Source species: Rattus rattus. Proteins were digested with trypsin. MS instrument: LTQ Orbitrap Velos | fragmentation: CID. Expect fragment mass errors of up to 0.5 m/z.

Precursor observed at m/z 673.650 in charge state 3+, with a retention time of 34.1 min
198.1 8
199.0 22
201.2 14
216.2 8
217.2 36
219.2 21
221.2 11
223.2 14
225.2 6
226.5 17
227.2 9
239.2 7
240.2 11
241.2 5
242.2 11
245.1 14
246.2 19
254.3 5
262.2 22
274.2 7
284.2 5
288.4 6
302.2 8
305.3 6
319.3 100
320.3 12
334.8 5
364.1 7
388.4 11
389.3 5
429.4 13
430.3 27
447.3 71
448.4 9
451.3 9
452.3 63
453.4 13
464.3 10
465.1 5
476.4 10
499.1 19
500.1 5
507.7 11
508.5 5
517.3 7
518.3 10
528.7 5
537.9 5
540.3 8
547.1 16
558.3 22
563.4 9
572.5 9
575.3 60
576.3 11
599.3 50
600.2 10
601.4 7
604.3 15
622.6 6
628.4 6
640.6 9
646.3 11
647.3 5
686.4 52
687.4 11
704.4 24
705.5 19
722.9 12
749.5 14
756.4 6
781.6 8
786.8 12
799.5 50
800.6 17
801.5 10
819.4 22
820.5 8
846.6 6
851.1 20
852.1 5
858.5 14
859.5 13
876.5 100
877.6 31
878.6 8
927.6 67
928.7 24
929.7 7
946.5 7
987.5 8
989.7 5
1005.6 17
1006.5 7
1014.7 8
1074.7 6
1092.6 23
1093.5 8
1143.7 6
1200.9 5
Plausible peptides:
1) [iTRAQ8plex]-M[Oxidation]FSLQSEGDEQQGSR, very high, 99%
Mods: an iTRAQ 8-plex tag on the N-terminus and oxidation on M1
Elemental formula: C75[13C]7H131N24[15N]O32S
Calculated mass: 2017.9318 Da
Bond coverage: 12 of 14
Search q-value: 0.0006
Precursor neutral mass: 2017.928 Da
Residues the ladder does not order: F2-S3, S14-R15
Assignments:
- y3, 319.3
- y8, 876.5
- y4, 447.3
- b5, 927.6
- b1, 452.3
- y5, 575.3
- b3, 686.4
- b4, 799.5
- y8 isotope, 877.6
- y6, 704.4
- b5 isotope, 928.7
- y10, 1092.6
- y5-NH3, 558.3
- y7, 819.4
- y2, 262.2
- b12++, 851.1
- b4 isotope, 800.6
- y9, 1005.6
- y10++, 547.1
- b1 isotope, 453.4
- b10++, 722.9
- y5 isotope, 576.3
- y4 isotope, 448.4
- b7++, 572.5
- b7-H2O++, 563.4
- y3-NH3, 302.2
- y10 isotope, 1093.5
- y9-H2O, 987.5
- y7 isotope, 820.5
- b6, 1014.7
- y9 isotope, 1006.5
- b7, 1143.7